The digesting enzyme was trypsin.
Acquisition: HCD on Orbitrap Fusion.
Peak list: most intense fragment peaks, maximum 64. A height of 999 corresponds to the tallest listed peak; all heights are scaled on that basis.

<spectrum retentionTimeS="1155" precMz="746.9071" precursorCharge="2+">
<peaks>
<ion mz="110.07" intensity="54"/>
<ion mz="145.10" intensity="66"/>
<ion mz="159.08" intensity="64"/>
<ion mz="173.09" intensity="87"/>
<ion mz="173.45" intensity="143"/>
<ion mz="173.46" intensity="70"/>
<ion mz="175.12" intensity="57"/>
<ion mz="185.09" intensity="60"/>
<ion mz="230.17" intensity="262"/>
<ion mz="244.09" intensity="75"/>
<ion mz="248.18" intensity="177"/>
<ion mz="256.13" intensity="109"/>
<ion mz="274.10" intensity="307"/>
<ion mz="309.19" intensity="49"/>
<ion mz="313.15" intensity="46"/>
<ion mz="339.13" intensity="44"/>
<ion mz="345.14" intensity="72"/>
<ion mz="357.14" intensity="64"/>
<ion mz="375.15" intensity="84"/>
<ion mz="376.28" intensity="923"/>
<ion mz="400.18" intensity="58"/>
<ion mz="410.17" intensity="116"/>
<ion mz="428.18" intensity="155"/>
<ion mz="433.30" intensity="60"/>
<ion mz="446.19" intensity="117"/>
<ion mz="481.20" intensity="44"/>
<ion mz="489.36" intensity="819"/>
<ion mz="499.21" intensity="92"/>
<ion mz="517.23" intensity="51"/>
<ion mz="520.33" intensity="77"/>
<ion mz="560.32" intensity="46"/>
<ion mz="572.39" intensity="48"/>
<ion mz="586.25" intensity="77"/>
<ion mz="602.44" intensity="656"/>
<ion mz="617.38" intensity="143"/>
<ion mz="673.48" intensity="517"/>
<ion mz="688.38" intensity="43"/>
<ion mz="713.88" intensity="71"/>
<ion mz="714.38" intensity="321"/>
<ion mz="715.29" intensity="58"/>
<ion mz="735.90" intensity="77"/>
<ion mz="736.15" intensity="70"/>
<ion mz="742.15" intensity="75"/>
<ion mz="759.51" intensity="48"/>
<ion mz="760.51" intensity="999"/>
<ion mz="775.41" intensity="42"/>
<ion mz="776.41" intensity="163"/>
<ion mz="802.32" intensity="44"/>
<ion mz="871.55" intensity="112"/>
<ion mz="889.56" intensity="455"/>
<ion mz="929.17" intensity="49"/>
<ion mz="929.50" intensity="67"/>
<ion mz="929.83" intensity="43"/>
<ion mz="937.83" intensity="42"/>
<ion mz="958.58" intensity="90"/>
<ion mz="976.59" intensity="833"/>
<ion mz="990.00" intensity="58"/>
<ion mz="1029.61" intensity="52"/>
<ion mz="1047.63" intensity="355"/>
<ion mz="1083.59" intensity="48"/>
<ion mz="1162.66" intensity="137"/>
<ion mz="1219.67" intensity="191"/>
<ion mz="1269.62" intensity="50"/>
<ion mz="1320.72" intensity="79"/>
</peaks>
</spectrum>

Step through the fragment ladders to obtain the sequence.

For the precursor at m/z 746.9071 in charge state 2+, the neutral mass is 1491.800 Da.

Starting from water plus a proton (19.018), the y series reads from the C-terminus:
y1 376.28: +357.26 = K(+229.16)
y2 489.36: +113.08 = L/I
y3 602.44: +113.08 = L/I
y4 673.48: +71.04 = A
y5 760.51: +87.03 = S
y6 889.56: +129.05 = E
y7 976.59: +87.03 = S
y8 1047.63: +71.04 = A
y9 1162.66: +115.03 = D
y10 1219.67: +57.01 = G
y11 1320.72: +101.05 = T
Final y -> MH+: 172.09 = a gap (could be A + T, in either order)

Stepping through the b ions from the N-terminus, beginning from a proton (1.007):
b2 173.09: +172.08 = a gap (could be A + T, in either order)
b? 446.19: +273.10 = a gap (could be C(+57.02) + L/I, or S + W, in either order)
b? 517.23: +71.04 = A

These singly charged ions give only part of the sequence: [172.08]TGDASESALLK(tmt). Each L may be isoleucine.

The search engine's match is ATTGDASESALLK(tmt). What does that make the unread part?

Gap 172.08 -> AT (172.085)
Calculated mass 1491.798 Da; observed 1491.800 Da.

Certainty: 99%
Fragment matches:
145.10	a_2
159.08	int. TG
173.09	b_2
230.17	intact tag
244.09	int. GDA
256.13	b_3-H2O
274.10	int. TGD
313.15	b_4-H2O
345.14	int. TGDA
375.15	int. TTGD
376.28	y_1
428.18	b_5-H2O
446.19	b_5
489.36	y_2
499.21	b_6-H2O
517.23	b_6
586.25	b_7-H2O
602.44	y_3
673.48	y_4
715.29	b_8-H2O
760.51	y_5
802.32	b_9-H2O
871.55	y_6-H2O
889.56	y_6
958.58	y_7-H2O
976.59	y_7
1029.61	y_8-H2O
1047.63	y_8
1162.66	y_9
1219.67	y_10
1320.72	y_11